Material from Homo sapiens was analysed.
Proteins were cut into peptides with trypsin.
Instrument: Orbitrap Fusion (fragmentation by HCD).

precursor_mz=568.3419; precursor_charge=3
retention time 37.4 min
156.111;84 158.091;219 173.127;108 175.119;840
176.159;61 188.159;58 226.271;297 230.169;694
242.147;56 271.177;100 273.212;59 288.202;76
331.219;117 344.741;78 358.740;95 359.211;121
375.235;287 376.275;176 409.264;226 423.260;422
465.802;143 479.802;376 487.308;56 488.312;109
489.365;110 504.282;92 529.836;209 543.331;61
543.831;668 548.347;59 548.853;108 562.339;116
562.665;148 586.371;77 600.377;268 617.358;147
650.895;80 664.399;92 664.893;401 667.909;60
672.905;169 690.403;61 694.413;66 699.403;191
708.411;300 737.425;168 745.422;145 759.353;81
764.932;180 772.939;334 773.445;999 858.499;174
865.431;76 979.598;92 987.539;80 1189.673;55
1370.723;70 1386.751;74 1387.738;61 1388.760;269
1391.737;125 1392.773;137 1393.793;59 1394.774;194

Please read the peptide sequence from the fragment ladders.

Neutral mass 1702.004 Da (precursor m/z 568.3419, 3+).

y ions: C-terminus first, starting mass water plus a proton (19.018):
y1 175.119: +156.101 = R
y2 288.202: +113.083 = L/I
y3 375.235: +87.033 = S
y4 504.282: +129.047 = E
y5 617.358: +113.076 = L/I
y6 745.422: +128.064 = Q
y7 858.499: +113.077 = L/I
y8 987.539: +129.040 = E
Difference between MH+ and the last y ion: 715.47 = a mass that would fit E + K(+229.16), after taking off the terminal +229.16

Together the steps give {715.47}ELQLESLR, with each open stretch written as its mass. L stands for leucine or isoleucine, which have the same mass.

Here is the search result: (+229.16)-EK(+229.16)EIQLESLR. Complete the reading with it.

715.47 Da is (+229.16)-EK(+229.16), whose residues add up to 715.463.
Whole peptide: calculated 1702.003 Da, measured 1702.004.

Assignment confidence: near certain, 99%
Assignments: [(175.119, "y1+"), (230.169, "intact tag"), (543.831, "b5++"), (423.260, "b3++"), (664.893, "b7++"), (479.802, "b4++"), (708.411, "b8++"), (375.235, "y3+"), (600.377, "b6++"), (158.091, "y1-NH3+"), (699.403, "b8-H2O++"), (858.499, "y7+"), (672.905, "y9++"), (562.665, "precursor-NH3+++"), (617.358, "y5+"), (745.422, "y6+"), (359.211, "b1+"), (331.219, "a1+"), (562.339, "precursor-H2O+++"), (271.177, "y2-NH3+"), (358.740, "b2++"), (504.282, "y4+"), (664.399, "y9-NH3++"), (987.539, "y8+"), (288.202, "y2+"), (487.308, "int. K(+229.16)E")]